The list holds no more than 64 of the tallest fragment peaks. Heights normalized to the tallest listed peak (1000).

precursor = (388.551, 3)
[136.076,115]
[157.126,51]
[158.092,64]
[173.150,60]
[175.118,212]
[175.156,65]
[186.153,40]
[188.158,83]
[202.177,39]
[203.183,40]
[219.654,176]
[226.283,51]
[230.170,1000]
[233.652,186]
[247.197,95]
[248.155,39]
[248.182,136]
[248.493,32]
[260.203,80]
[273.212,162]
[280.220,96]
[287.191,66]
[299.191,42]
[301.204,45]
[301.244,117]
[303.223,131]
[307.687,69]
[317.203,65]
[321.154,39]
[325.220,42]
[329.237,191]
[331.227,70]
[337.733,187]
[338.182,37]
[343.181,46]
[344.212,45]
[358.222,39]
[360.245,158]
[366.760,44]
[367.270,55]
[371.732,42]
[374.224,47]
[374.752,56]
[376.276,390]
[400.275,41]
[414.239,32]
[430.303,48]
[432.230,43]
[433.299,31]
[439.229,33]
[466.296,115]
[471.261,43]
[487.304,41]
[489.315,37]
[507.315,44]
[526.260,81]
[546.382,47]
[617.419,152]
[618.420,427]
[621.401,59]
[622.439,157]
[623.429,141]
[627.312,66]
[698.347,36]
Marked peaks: y1+ at 175.12, y2+ at 338.18, y3+ at 439.23, y4+ at 526.26, y5+ at 627.31, y6+ at 698.35, b1+ at 329.24, b2+ at 466.30, b2++ at 233.65, y1-NH3+ at 158.09, y2-NH3+ at 321.15, a1+ at 301.24, imm(Y) at 136.08, cleaved tag at 230.17
Plausible peptides:
#1 (+229.16)-VHATSTYR, probability 99%
Modifications: a TMT 6/10/11-plex tag on the N-terminus
Backbone bonds with an ion: 7 of 7
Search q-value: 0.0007
Protein: Polyadenylate-binding protein-interacting protein 1 (PAIP1, Q9H074)
Location: 380-387
Taxon: Homo sapiens

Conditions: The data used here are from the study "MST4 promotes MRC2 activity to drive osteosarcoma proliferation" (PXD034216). The sample is from Homo sapiens. The proteins were cleaved with trypsin. Measured on Orbitrap Fusion (HCD).